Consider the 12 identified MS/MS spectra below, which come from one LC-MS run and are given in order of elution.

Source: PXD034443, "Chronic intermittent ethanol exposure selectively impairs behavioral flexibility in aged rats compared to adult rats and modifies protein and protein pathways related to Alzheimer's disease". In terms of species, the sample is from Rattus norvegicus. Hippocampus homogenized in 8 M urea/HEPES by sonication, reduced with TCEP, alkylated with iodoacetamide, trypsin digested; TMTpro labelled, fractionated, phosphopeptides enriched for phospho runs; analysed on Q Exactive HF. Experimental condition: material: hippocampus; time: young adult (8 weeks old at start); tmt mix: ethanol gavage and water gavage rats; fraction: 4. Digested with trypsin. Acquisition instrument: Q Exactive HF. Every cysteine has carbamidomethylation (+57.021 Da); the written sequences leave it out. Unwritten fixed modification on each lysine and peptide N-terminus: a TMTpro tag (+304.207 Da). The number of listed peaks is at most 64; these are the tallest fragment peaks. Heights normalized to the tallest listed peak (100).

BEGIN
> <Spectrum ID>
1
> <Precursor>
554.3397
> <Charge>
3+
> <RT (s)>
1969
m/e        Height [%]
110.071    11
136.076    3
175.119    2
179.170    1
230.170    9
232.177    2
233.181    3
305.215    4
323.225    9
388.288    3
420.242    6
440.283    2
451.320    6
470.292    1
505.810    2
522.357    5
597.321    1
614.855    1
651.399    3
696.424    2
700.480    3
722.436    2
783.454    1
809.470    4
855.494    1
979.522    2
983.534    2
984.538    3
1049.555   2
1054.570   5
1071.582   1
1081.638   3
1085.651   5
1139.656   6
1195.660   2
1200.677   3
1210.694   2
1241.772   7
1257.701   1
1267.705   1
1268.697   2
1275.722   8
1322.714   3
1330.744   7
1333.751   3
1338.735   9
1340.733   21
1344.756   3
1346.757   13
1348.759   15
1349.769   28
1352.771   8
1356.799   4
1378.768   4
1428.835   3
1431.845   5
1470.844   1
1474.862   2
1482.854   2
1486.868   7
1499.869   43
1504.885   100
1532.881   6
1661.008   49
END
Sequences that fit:
1. DKSAEAK, probability 90%
Formula: C54[13C]21H128N12[15N]6O22
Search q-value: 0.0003
Precursor neutral mass: 1659.997 Da
Residues the ladder does not order: none
What each peak is: 305.22 -> whole tag | 420.24 -> b1 | 451.32 -> y1 | 470.29 -> b3^2 | 505.81 -> b4^2 | 522.36 -> y2 | 651.40 -> y3 | 722.44 -> y4 | 809.47 -> y5 | 1139.66 -> b5 | 1210.69 -> b6 | 1241.77 -> y6 | 1661.01 -> precursor

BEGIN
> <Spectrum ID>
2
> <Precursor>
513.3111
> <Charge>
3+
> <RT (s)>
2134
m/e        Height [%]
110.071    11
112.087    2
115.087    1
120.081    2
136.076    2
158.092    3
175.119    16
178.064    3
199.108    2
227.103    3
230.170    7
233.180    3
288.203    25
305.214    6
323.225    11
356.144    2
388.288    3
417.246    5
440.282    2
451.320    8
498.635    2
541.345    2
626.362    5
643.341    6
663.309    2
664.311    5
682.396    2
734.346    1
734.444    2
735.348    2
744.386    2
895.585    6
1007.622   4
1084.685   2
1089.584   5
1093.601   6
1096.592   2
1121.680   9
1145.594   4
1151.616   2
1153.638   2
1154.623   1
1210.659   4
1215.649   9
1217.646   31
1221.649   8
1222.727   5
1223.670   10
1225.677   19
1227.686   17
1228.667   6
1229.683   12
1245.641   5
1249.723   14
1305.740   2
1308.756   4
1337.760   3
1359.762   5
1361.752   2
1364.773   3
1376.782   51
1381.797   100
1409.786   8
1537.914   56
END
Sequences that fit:
1. GKTPEEIR, probability 90%
Formula: C55[13C]14H118N14[15N]4O20
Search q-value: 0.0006
Precursor neutral mass: 1536.911 Da
Residues the ladder does not order: G1-K2, P4-E5
What each peak is: 112.09 -> imm(R-17) | 158.09 -> y1-17 | 175.12 -> y1 | 288.20 -> y2 | 305.21 -> whole tag | 417.25 -> y3 | 643.34 -> y5 | 744.39 -> y6 | 895.59 -> b3 | 1121.68 -> b5 | 1537.91 -> precursor

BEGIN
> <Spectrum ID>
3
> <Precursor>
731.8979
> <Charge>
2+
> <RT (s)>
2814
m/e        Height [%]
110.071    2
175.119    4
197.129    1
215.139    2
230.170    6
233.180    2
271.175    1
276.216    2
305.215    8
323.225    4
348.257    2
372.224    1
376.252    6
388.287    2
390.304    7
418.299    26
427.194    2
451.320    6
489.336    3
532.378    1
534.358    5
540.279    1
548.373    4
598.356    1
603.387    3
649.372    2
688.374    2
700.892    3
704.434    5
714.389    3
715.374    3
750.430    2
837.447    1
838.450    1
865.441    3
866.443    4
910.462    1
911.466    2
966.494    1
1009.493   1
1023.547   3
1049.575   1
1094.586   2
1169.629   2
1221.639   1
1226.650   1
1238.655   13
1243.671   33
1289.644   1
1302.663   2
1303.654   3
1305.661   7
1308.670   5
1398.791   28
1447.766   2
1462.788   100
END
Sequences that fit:
1. ALCTDM[Oxidation]K, probability 90%
Formula: C49[13C]14H109N11[15N]4O19S2
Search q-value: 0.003
Protein: Arf-GAP with GTPase, ANK repeat and PH domain-containing protein 2 (Agap2, Q8CGU4)
Precursor neutral mass: 1461.781 Da
Residues the ladder does not order: T4-D5
What each peak is: 305.22 -> whole tag | 348.26 -> a1 | 376.25 -> b1 | 451.32 -> y1 | 489.34 -> b2 | 534.36 -> y2-64 | 598.36 -> y2 | 649.37 -> b3 | 750.43 -> y4-64 | 837.45 -> a5 | 838.45 -> a5 iso1 | 865.44 -> b5 | 910.46 -> y5-64 | 1023.55 -> y6-64 | 1462.79 -> precursor

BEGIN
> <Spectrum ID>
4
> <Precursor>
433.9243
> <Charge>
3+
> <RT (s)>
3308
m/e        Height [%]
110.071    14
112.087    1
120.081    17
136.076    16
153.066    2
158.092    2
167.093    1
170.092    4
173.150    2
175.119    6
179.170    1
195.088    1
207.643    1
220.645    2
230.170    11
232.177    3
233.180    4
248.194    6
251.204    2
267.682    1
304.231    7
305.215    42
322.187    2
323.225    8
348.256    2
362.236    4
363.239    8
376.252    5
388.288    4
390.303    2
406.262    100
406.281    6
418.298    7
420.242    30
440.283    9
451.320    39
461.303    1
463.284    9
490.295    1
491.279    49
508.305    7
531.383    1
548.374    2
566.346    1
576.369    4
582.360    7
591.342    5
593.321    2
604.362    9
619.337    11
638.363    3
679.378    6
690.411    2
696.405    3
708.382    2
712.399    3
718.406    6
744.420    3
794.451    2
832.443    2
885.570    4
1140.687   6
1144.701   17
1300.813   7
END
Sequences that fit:
1. AVEGGMK, probability 85%
Formula: C44[13C]14H100N10[15N]4O16S
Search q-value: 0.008
Protein: CD63 antigen (Cd63, P28648)
Precursor neutral mass: 1298.751 Da
Residues the ladder does not order: V2-E3
What each peak is: 305.22 -> whole tag | 348.26 -> a1 | 376.25 -> b1 | 451.32 -> y1 | 576.37 -> a3 | 582.36 -> y2 | 604.36 -> b3 | 679.38 -> y4-17 | 690.41 -> a5 | 696.41 -> y4 | 718.41 -> b5

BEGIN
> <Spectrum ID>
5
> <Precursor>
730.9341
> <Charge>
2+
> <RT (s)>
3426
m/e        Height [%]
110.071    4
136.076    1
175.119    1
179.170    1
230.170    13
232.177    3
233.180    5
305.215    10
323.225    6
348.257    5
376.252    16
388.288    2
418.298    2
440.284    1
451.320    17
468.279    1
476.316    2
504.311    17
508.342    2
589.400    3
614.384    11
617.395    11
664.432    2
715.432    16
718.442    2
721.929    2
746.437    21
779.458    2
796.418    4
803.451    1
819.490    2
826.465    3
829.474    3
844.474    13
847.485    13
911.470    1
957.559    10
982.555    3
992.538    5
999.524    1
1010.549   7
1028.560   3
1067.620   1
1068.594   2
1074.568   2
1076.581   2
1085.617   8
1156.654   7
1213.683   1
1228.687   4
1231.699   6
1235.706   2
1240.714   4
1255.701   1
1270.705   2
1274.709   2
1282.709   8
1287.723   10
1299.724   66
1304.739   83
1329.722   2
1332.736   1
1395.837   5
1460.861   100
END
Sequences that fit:
1. AQLETYK, probability 99%
Formula: C54[13C]14H111N11[15N]4O19
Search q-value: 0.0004
Precursor neutral mass: 1459.854 Da
Residues the ladder does not order: none
What each peak is: 136.08 -> imm(Y) | 305.22 -> whole tag | 348.26 -> a1 | 376.25 -> b1 | 451.32 -> y1 | 476.32 -> a2 | 504.31 -> b2 | 589.40 -> a3 | 614.38 -> y2 | 617.40 -> b3 | 715.43 -> y3 | 718.44 -> a4 | 721.93 -> precursor-18^2 | 746.44 -> b4 | 819.49 -> a5 | 826.47 -> y4-18 | 829.47 -> b5-18 | 844.47 -> y4 | 847.49 -> b5 | 957.56 -> y5 | 982.56 -> a6 | 992.54 -> b6-18 | 1010.55 -> b6 | 1068.59 -> y6-17 | 1085.62 -> y6 | 1460.86 -> precursor

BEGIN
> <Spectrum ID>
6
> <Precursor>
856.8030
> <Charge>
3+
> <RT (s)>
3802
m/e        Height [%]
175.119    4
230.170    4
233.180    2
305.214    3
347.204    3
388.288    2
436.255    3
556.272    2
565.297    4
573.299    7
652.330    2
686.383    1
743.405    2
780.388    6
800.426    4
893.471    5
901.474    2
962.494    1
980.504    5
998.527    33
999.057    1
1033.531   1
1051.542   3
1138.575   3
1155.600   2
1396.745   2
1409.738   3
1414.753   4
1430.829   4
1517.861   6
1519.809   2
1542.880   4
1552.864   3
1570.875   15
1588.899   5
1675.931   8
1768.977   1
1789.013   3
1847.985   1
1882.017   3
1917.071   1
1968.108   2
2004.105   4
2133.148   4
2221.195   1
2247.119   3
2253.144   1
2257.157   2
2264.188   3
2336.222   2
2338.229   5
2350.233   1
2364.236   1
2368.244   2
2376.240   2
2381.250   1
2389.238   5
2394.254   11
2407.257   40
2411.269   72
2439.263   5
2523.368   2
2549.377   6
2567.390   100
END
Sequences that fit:
1. MESQLSASKPTGGLPETAR, probability 99%
Formula: C97[13C]14H188N26[15N]4O36S
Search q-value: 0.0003
Protein: Microtubule-actin cross-linking factor 1 (Macf1, D3ZHV2)
Precursor neutral mass: 2567.387 Da
Residues the ladder does not order: P15-E16, T17-A18
What each peak is: 175.12 -> y1 | 305.21 -> whole tag | 347.20 -> y3 | 436.26 -> b1 | 556.27 -> y5-17 | 565.30 -> b2 | 573.30 -> y5 | 652.33 -> b3 | 686.38 -> y6 | 743.41 -> y7 | 780.39 -> b4 | 800.43 -> y8 | 893.47 -> b5 | 901.47 -> y9 | 962.49 -> b6-18 | 980.50 -> b6 | 998.53 -> y10 | 1033.53 -> b7-18 | 1051.54 -> b7 | 1138.58 -> b8 | 1430.83 -> y11 | 1517.86 -> y12 | 1542.88 -> a9 | 1552.86 -> b9-18 | 1570.88 -> b9 | 1588.90 -> y13 | 1675.93 -> y14 | 1768.98 -> b11 | 1789.01 -> y15 | 1917.07 -> y16 | 2004.11 -> y17 | 2133.15 -> y18

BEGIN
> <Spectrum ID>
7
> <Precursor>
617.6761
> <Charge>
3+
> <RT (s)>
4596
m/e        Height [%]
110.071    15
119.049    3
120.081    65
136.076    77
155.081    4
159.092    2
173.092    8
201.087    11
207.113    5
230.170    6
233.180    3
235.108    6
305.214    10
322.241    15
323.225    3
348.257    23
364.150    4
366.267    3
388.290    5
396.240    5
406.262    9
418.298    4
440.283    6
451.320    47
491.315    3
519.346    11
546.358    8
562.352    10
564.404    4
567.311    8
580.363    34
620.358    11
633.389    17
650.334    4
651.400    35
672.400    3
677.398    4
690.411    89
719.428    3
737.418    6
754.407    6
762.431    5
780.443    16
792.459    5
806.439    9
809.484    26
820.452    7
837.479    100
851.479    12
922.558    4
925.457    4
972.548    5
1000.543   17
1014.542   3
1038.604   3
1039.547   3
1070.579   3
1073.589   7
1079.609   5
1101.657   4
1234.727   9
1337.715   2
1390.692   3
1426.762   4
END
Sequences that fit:
1. TLNGFYAEAEK, probability 99%
Formula: C72[13C]14H133N15[15N]4O25
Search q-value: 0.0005
Protein: Golgin A7 family, member B (Golga7b, A0ABK0LAJ0)
Precursor neutral mass: 1850.006 Da
Residues the ladder does not order: none
What each peak is: 120.08 -> imm(F) | 136.08 -> imm(Y) | 173.09 -> int(AE-28) | 201.09 -> int(AE) | 207.11 -> int(YA-28) | 235.11 -> int(YA) | 305.21 -> whole tag | 364.15 -> int(YAE) | 406.26 -> b1 | 451.32 -> y1 | 519.35 -> b2 | 562.35 -> y2-18 | 580.36 -> y2 | 633.39 -> b3 | 651.40 -> y3 | 672.40 -> b4-18 | 690.41 -> b4 | 762.43 -> y4-18 | 780.44 -> y4 | 809.48 -> a5 | 820.45 -> b5-17 | 837.48 -> b5 | 851.48 -> y5 | 972.55 -> a6 | 1000.54 -> b6 | 1014.54 -> y6

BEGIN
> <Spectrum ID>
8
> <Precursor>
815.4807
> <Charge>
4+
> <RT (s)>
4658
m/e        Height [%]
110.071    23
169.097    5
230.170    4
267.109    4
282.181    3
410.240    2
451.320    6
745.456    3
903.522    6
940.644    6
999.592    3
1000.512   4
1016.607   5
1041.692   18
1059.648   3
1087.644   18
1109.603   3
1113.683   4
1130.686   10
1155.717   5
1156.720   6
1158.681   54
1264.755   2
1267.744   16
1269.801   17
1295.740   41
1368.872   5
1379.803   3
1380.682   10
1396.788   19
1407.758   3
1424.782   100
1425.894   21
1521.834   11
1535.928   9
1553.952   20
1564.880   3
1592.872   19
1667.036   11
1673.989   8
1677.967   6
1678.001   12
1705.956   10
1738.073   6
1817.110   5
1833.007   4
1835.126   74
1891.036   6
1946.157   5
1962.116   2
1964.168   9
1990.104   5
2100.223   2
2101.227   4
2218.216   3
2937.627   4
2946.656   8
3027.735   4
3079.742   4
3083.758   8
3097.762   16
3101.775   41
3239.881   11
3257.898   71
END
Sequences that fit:
1. RLEAELAAHEPAIQGVLDTGKK, probability 99%
Formula: C126[13C]21H247N33[15N]6O42
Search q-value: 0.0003
Precursor neutral mass: 3257.894 Da
Residues the ladder does not order: R1-E5, G20-K21
What each peak is: 110.07 -> imm(H) | 169.10 -> int(PA) | 267.11 -> int(HE) | 282.18 -> int(PAI) | 410.24 -> int(PAIQ) | 451.32 -> y1 | 903.52 -> b5 | 940.64 -> y3 | 1016.61 -> b6 | 1041.69 -> y4 | 1059.65 -> a7 | 1087.64 -> b7 | 1109.60 -> b18^2 | 1130.69 -> a8 | 1156.72 -> y5 | 1158.68 -> b8 | 1267.74 -> a9 | 1269.80 -> y6 | 1295.74 -> b9 | 1368.87 -> y7 | 1396.79 -> a10 | 1407.76 -> b10-17 | 1424.78 -> b10 | 1425.89 -> y8 | 1521.83 -> b11 | 1535.93 -> y9-18 | 1553.95 -> y9 | 1564.88 -> a12 | 1592.87 -> b12 | 1667.04 -> y10 | 1677.97 -> a13 | 1705.96 -> b13 | 1738.07 -> y11 | 1817.11 -> y12-18 | 1835.13 -> y12 | 1891.04 -> b15 | 1946.16 -> y13-18 | 1962.12 -> a16 | 1964.17 -> y13 | 1990.10 -> b16 | 2101.23 -> y14 | 2218.22 -> b18

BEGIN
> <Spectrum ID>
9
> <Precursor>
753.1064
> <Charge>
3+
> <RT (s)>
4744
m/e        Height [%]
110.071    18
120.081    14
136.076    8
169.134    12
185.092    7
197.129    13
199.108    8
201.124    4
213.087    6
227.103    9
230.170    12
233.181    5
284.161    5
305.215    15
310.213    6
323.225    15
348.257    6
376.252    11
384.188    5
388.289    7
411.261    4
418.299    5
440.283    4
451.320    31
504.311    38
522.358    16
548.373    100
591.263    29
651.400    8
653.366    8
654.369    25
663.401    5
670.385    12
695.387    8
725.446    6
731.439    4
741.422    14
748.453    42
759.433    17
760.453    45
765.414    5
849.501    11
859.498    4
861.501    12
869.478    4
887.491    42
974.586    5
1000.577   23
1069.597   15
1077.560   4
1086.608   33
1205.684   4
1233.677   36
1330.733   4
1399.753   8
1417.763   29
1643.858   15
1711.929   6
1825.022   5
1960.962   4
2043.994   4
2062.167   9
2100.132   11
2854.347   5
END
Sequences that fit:
1. AQPSAQISPVLTPDPK, probability 99%
Formula: C89[13C]14H171N21[15N]4O30
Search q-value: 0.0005
Protein: Synaptojanin-1 (Synj1, Q62910)
Precursor neutral mass: 2256.297 Da
Residues the ladder does not order: P3-A5, S8-V10
What each peak is: 169.13 -> int(PV-28) | 185.09 -> int(PS) | 197.13 -> int(PV) | 199.11 -> int(TP) | 201.12 -> int(IS) | 213.09 -> int(PD) | 284.16 -> int(SPV) | 305.22 -> whole tag | 310.21 -> int(PVL) | 348.26 -> a1 | 376.25 -> b1 | 384.19 -> int(QPSA) | 411.26 -> int(PVLT) | 451.32 -> y1 | 504.31 -> b2 | 548.37 -> y2 | 663.40 -> y3 | 670.39 -> b4-18 | 731.44 -> a5 | 741.42 -> b5-18 | 759.43 -> b5 | 760.45 -> y4 | 859.50 -> a6 | 861.50 -> y5 | 869.48 -> b6-18 | 887.49 -> b6 | 974.59 -> y6 | 1000.58 -> b7 | 1069.60 -> b8-18

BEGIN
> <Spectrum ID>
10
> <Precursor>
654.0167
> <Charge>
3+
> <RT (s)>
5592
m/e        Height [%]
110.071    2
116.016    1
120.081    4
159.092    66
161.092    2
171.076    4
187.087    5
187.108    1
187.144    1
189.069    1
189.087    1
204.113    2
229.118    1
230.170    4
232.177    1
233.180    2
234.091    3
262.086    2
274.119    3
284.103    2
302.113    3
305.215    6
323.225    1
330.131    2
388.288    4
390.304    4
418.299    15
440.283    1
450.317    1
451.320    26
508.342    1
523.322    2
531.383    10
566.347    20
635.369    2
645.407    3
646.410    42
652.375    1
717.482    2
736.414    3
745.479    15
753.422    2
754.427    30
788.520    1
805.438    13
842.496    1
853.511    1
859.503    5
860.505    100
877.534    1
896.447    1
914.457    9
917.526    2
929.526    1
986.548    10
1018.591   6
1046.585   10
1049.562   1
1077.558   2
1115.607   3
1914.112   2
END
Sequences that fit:
1. ILDVDWCTSDK, probability 99%
Formula: C74[13C]14H140N16[15N]4O27S
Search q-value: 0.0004
Precursor neutral mass: 1959.028 Da
Residues the ladder does not order: T8-S9
What each peak is: 159.09 -> imm(W) | 161.09 -> int(TS-28) | 171.08 -> int(TS-18) | 189.09 -> int(TS) | 229.12 -> int(LD) | 234.09 -> int(CT-28) | 262.09 -> int(CT) | 274.12 -> int(DW-28) | 302.11 -> int(DW) | 305.22 -> whole tag | 330.13 -> int(DVD) | 390.30 -> a1 | 418.30 -> b1 | 451.32 -> y1 | 531.38 -> b2 | 566.35 -> y2 | 635.37 -> y3-18 | 646.41 -> b3 | 717.48 -> a4 | 736.41 -> y4-18 | 745.48 -> b4 | 754.43 -> y4 | 842.50 -> b5-18 | 860.51 -> b5 | 896.45 -> y5-18 | 914.46 -> y5 | 1018.59 -> a6 | 1046.59 -> b6

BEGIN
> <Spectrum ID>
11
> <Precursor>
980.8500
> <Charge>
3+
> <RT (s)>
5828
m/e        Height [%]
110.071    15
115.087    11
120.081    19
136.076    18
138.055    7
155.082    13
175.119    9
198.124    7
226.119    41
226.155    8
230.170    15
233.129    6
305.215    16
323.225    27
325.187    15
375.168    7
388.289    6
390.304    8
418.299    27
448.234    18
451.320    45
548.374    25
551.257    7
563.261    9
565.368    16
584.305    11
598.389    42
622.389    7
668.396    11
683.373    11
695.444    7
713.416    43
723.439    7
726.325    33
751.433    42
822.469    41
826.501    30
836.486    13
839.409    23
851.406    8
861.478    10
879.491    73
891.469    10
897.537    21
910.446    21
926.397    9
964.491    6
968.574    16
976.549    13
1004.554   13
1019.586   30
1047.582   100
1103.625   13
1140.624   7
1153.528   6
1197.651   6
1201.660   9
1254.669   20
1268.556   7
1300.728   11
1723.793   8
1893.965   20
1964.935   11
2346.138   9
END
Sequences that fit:
1. LFGEAGPAPGVGGGGSAGGGDAALDFK, probability 99%
Formula: C118[13C]14H204N30[15N]4O41
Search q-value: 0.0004
Precursor neutral mass: 2939.528 Da
Residues the ladder does not order: P9-G10, G12-A17, G20-D21
What each peak is: 120.08 -> imm(F) | 155.08 -> int(GP) | 226.12 -> int(AGP) | 305.22 -> whole tag | 325.19 -> int(APGV) | 390.30 -> a1 | 418.30 -> b1 | 451.32 -> y1 | 565.37 -> b2 | 598.39 -> y2 | 622.39 -> b3 | 713.42 -> y3 | 723.44 -> a4 | 751.43 -> b4 | 822.47 -> b5 | 826.50 -> y4 | 861.48 -> b6-18 | 879.49 -> b6 | 897.54 -> y5 | 968.57 -> y6 | 976.55 -> b7 | 1019.59 -> a8 | 1047.58 -> b8 | 1140.62 -> y8 | 1197.65 -> y9 | 1201.66 -> b10 | 1254.67 -> y10 | 1300.73 -> b11 | 1893.97 -> y19

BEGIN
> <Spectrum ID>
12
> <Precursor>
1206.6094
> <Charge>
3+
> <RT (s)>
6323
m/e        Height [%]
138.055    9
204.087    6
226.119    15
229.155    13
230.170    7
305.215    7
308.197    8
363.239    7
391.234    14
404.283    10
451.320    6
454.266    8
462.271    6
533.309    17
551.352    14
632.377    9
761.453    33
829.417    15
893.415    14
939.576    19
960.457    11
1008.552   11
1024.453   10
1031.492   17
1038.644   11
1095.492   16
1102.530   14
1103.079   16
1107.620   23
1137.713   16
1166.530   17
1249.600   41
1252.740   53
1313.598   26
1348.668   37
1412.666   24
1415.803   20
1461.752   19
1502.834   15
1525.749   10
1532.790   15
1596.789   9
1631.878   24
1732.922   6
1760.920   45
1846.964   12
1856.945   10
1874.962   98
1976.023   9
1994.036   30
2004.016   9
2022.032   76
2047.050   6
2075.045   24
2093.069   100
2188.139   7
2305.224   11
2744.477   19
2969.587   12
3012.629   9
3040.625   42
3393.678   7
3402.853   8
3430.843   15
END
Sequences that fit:
1. SKDVVDYSEENFAIVFAAMGVNM[Oxidation]ETAR, probability 98%
Formula: C146[13C]14H251N35[15N]4O51S2
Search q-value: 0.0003
Protein: V-type proton ATPase subunit B, brain isoform (Atp6v1b2, P62815)
Precursor neutral mass: 3616.806 Da
Residues the ladder does not order: S1-D3, G20-R27
What each peak is: 305.22 -> whole tag | 829.42 -> y8-64 | 893.42 -> y8 | 939.58 -> b3 | 960.46 -> y9-64 | 1024.45 -> y9 | 1031.49 -> y10-64 | 1038.64 -> b4 | 1095.49 -> y10 | 1102.53 -> y11-64 | 1137.71 -> b5 | 1166.53 -> y11 | 1249.60 -> y12-64 | 1252.74 -> b6 | 1313.60 -> y12 | 1348.67 -> y13-64 | 1412.67 -> y13 | 1415.80 -> b7 | 1461.75 -> y14-64 | 1502.83 -> b8 | 1525.75 -> y14 | 1532.79 -> y15-64 | 1596.79 -> y15 | 1631.88 -> b9 | 1732.92 -> a10 | 1760.92 -> b10 | 1846.96 -> a11 | 1856.95 -> b11-18 | 1874.96 -> b11 | 1994.04 -> a12 | 2004.02 -> b12-18 | 2022.03 -> b12 | 2075.05 -> b13-18 | 2093.07 -> b13 | 2188.14 -> b14-18 | 2305.22 -> b15